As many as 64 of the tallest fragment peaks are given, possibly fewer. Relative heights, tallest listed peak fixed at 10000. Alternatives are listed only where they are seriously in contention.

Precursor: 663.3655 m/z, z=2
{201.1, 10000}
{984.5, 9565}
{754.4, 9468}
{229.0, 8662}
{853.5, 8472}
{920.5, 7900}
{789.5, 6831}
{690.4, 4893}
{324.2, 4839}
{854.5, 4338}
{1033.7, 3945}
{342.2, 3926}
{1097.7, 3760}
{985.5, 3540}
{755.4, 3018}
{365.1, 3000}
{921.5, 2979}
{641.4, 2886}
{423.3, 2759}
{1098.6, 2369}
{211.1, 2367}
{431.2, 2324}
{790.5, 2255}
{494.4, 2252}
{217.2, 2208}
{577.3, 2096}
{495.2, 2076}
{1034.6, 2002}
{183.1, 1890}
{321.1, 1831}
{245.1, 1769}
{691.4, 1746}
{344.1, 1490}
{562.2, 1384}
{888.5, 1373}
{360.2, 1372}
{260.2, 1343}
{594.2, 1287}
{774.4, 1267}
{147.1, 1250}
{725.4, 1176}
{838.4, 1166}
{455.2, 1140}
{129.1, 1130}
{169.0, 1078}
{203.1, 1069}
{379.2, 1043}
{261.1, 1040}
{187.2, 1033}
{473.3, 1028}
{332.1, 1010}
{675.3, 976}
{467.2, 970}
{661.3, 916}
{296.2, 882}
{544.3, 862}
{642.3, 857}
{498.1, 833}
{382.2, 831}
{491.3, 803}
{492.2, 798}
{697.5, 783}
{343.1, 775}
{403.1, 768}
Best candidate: EVIMVLM(ox)AYIK [0.99]
Modified residues: oxidation on M7; Molecular formula: C61H104N12O16S2; Bonds covered: 9 of 10; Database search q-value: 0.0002
Identified fragments: y1-H2O = 129.1, y1 = 147.1, a2 = 201.1, b2-H2O = 211.1, b2 = 229.0, y2 = 260.2, y5^2 = 321.1, b3-H2O = 324.2, b3 = 342.2, y3 = 423.3, b4-H2O = 455.2, b4 = 473.3, y4 = 494.4, a5 = 544.3, y5 = 641.4, y5 M+1 = 642.3, y6 = 754.4, y6 M+1 = 755.4, y7 = 853.5, y7 M+1 = 854.5, y8 = 984.5, y8 M+1 = 985.5, y9 = 1097.7, y9 M+1 = 1098.6

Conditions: The biological source of the sample is Arabidopsis thaliana. Experimental condition: treatment: CLE45 peptide; material: roots; dose: 20 nM; time: 3 h treatment; extract: anti-GFP immunoprecipitate, gel lane 15-250 kDa. Proteins were digested with trypsin. The instrument in this experiment was Orbitrap Fusion. Fragment masses are of low resolution, good to about 0.5 m/z.